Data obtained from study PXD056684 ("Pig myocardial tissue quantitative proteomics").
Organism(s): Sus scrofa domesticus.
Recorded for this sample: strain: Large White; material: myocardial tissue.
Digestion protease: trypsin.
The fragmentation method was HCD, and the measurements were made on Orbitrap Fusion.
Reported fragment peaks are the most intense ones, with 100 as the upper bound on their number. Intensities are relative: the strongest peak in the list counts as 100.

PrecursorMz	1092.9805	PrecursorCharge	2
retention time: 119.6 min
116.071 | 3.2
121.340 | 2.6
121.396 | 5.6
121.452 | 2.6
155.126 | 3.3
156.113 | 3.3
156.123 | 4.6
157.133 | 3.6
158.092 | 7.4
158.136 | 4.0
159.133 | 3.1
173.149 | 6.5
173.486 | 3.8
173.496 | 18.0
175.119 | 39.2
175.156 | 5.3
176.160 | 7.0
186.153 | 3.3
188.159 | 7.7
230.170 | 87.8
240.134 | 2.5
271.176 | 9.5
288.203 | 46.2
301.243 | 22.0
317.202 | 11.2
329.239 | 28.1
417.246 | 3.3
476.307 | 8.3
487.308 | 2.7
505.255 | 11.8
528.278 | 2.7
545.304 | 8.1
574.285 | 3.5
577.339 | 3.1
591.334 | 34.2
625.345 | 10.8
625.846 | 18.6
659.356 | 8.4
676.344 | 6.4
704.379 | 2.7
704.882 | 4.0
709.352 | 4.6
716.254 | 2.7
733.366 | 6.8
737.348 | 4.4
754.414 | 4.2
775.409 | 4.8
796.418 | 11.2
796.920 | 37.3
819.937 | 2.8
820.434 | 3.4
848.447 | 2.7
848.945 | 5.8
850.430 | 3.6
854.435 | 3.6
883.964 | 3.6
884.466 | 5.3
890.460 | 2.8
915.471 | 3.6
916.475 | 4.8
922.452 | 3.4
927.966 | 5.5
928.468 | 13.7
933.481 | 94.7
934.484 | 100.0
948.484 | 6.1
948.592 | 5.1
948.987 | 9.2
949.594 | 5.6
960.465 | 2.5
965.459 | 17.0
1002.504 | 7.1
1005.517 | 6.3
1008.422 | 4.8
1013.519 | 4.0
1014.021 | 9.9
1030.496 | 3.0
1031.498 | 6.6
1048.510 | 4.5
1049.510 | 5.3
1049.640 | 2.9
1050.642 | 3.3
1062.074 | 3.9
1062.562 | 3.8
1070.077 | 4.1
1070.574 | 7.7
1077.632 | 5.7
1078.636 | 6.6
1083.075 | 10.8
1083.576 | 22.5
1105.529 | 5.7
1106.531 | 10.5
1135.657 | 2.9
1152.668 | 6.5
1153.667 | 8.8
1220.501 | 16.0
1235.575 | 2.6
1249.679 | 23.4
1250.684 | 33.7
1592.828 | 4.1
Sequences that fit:
1. [TMT6plex]-SPC[Carbamidomethyl]YIDPDC[Carbamidomethyl]DLDVAC[Carbamidomethyl]R (90%)
Elemental formula: C87[13C]4H142N23[15N]O32S3; Explained intensity: 20%; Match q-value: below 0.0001; Stretches of unproven order: P2-C3, P7-D8, C9-D10, L11-D12, V13-C15
Fragment assignments:
- y1-NH3, 158.092
- y1, 175.119
- whole tag, 230.170
- b1, 317.202
- y4, 505.255
- b3, 574.285
- a4, 709.352
- y6, 733.366
- b4, 737.348
- b5, 850.430
- b6, 965.459
- y8, 1008.422
- y10, 1220.501